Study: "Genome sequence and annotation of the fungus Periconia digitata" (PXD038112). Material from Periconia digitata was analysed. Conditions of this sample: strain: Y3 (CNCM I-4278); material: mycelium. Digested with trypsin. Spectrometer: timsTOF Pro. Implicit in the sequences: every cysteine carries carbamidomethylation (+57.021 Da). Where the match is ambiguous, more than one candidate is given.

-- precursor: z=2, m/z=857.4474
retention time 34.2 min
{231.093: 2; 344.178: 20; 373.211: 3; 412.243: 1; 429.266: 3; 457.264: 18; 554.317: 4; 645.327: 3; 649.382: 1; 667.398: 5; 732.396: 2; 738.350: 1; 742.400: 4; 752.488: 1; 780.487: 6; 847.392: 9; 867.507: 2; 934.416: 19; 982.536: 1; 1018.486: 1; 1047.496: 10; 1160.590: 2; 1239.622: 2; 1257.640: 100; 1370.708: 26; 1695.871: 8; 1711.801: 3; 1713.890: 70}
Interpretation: TEILPLLSDSNGTPTR
Match probability: 0.99
Modified residues: none
Bonds covered: 10 of 15
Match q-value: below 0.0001
Protein match: Amine oxidase (PDIGIT_LOCUS12473, A0A9W4XP99)
Protein positions: 102-117
Fragment assignments: y12+ 1257.640 | prec+ 1713.890 | y13+ 1370.708 | b3+ 344.178 | y9+ 934.416 | b4+ 457.264 | y10+ 1047.496 | y8+ 847.392 | b7+ 780.487 | b6+ 667.398 | b5+ 554.317 | y14++ 742.400 | a4+ 429.266 | y6+ 645.327 | y3+ 373.211 | y11+ 1160.590 | b8+ 867.507 | y12-H2O+ 1239.622 | b2+ 231.093 | a7+ 752.488 | b6-H2O+ 649.382 | b9+ 982.536